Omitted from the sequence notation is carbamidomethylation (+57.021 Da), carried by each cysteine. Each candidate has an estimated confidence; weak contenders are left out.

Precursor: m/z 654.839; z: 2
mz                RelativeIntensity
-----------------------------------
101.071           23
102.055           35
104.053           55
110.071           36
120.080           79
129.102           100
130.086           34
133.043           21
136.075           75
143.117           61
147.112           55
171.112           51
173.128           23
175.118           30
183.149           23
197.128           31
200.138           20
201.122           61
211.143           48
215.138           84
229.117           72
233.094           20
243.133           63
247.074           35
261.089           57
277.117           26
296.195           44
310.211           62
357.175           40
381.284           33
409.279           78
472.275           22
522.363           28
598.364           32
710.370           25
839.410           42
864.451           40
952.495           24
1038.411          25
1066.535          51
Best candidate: IENLEEYTGLK
Reliability: 0.99
Mods: none
Explained intensity: 36%
Backbone bonds with an ion: 5 of 10
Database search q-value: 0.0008
Protein: Dynein assembly factor 1, axonemal-like (LOC116306433, A0A6P8IYV9)
Observed mass: 1307.663 Da
Fragment matches: 147.112 is y1, 710.370 is y6, 839.410 is y7, 952.495 is y8, 1066.535 is y9, 243.133 is b2, 357.175 is b3, 129.102 is y1-H2O, 130.086 is y1-NH3, 215.138 is a2, 102.055 is Imm-E, 136.075 is Imm-Y

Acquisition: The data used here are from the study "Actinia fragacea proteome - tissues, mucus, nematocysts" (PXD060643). The sample material stems from Actinia fragacea. Recorded for this sample: extract: SDT buffer protein extract, trypsin digest. Proteins were digested with trypsin. The spectra were recorded on Q Exactive HF.